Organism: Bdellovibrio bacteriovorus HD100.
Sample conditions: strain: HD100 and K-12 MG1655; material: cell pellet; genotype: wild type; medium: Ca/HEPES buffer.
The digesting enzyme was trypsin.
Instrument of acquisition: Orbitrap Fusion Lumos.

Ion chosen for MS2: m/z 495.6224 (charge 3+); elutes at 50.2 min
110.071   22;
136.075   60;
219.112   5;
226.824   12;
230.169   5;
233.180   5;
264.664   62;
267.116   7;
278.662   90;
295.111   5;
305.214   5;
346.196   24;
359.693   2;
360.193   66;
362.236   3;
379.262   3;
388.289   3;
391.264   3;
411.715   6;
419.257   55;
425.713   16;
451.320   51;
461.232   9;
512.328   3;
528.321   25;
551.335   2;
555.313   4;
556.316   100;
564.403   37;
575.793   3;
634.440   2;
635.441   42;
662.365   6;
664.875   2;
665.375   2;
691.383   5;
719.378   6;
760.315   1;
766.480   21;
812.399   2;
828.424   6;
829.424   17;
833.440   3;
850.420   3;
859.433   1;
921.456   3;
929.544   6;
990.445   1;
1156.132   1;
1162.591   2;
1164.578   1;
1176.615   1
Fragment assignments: 451.320 = y_1 +K[TMTpro] | 564.403 = y_2 +L | 635.441 = y_3 +A | 766.480 = y_4 +M | 929.544 = y_5 +Y | 362.236 = b_1 +[TMTpro]-G | 419.257 = b_2 +G | 556.316 = b_3 +H | 278.662 = b_3++ | 719.378 = b_4 +Y | 360.193 = b_4++ | 850.420 = b_5 +M | 425.713 = b_5++ | 921.456 = b_6 +A | 461.232 = b_6++ | 391.264 = a_2 | 528.321 = a_3 | 691.383 = a_4 | 267.116 = internal-YM-CO | 295.111 = internal-YM | 110.071 = Imm-H | 136.075 = Imm-Y | 305.214 = whole tag
Interpretation: [TMTpro]-GGHYMALK[TMTpro]
How sure: secure
Close rivals: -
Molecular formula: C55[13C]14H111N13[15N]4O16S
Share of listed intensity explained: 77%
Bonds covered: 7 of 7
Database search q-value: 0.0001
Observed mass: 1483.845 Da